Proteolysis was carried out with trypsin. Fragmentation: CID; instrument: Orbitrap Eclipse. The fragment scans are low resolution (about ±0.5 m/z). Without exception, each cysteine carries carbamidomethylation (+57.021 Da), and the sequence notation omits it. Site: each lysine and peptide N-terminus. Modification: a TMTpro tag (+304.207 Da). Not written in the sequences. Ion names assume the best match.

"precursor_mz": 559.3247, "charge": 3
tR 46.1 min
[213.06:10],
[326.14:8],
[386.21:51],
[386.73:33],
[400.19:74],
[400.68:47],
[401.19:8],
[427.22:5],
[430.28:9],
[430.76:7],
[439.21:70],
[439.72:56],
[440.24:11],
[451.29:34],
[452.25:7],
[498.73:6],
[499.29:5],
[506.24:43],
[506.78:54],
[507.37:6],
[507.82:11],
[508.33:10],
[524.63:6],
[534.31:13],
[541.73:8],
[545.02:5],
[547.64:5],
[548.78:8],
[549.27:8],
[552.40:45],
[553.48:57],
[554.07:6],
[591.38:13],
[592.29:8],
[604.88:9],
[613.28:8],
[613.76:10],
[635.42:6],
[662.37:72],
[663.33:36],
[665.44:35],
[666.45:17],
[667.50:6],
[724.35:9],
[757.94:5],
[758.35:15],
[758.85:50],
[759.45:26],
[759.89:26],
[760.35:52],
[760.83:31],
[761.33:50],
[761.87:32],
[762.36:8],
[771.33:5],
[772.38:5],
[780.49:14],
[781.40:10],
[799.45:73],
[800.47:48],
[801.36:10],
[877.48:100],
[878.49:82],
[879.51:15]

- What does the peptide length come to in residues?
  Number of residues: 10.

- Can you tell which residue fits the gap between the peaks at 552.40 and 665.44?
  Subtraction gives 113.04, which matches the residue mass of leucine or isoleucine (L/I) (113.08).

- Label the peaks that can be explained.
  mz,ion
451.29,y1 +K
552.40,y2 +T
665.44,y3 +L
780.49,y4 +D
877.48,y5 +P
439.21,y5^2
591.38,b3 +TGQ
662.37,b4 +A
799.45,b5 +H
400.19,b5^2
506.24,b7^2 +PD
613.76,b9^2 +LT
430.28,y5-H2O^2
534.31,y2-H2O or y7-H2O^2
553.48,parent-H2O^3
452.25,y1 iso1
663.33,b4 iso1
666.45,y3 iso1
800.47,b5 iso1

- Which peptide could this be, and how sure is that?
  TGQAHPDLTK, 0.99

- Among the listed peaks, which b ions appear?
  b3, b4, b5, b7 and b9.